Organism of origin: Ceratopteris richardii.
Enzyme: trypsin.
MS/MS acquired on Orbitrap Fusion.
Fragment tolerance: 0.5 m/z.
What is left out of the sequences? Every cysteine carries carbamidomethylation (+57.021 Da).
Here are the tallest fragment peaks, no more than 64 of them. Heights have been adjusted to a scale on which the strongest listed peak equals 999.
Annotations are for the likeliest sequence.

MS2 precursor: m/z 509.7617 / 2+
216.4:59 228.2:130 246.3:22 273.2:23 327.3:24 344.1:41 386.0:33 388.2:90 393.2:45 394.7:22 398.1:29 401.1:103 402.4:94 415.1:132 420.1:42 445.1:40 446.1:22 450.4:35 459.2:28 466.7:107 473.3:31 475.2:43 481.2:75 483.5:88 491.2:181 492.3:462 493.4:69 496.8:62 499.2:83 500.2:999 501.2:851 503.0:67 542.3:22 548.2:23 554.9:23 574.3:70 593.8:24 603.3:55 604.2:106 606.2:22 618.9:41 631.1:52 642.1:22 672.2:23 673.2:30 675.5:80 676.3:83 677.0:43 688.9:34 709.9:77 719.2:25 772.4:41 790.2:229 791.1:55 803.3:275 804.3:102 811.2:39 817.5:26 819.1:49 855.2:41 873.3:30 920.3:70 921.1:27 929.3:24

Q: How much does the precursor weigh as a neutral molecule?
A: Evaluating 2 × (m/z − 1.00728) gives 1017.509 Da.

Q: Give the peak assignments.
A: 388.2 [y3 +LQK] | 604.2 [y5 +TD] | 803.3 [y7 +QA] | 402.4 [y7++] | 344.1 [b3 +TNQ] | 415.1 [b4 +A] | 631.1 [b6 +TD] | 398.1 [b4-NH3] | 499.2 [b5-NH3] | 855.2 [b8-NH3] | 804.3 [y7 iso1]

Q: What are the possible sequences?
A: TNQATDLQK (prob. 0.99)

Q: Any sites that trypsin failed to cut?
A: Missed sites: 0.